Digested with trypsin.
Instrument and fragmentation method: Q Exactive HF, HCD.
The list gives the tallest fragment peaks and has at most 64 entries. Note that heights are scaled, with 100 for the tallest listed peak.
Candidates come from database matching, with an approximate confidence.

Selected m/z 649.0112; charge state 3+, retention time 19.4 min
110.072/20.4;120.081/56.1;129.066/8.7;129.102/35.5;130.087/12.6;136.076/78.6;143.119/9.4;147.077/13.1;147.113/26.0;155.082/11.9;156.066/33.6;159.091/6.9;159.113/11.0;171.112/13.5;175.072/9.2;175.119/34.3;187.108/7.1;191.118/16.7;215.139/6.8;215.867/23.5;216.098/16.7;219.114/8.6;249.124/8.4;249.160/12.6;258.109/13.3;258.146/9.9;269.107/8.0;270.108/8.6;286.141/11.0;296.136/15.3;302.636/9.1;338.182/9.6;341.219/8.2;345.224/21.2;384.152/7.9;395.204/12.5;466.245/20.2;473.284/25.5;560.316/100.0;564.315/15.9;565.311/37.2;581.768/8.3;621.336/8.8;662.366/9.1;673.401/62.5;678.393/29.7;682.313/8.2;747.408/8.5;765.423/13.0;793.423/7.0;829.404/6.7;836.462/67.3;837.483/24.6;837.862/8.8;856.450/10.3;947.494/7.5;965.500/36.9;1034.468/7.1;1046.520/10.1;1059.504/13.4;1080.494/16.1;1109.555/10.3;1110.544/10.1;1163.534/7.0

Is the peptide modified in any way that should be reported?
None.

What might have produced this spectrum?
GTHVAVLSSQEYISQGLR [near certain, 99%]

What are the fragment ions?
imm. H 110.072 | imm. Y 136.076 | VA-CO internal 143.119 | SS-CO internal 147.077 | VA internal 171.112 | SS internal 175.072 | y1 175.119 | SQ internal 216.098 | QE internal 258.109 | b3 296.136 | THV internal 338.182 | y3 345.224 | b4 395.204 | b5 466.245 | y4 473.284 | y5 560.316 | b6 565.311 | y6 673.401 | b7 678.393 | b8-H2O 747.408 | b8 765.423 | y7 836.462 | y8-H2O 947.494 | y8 965.500 | b11 1109.555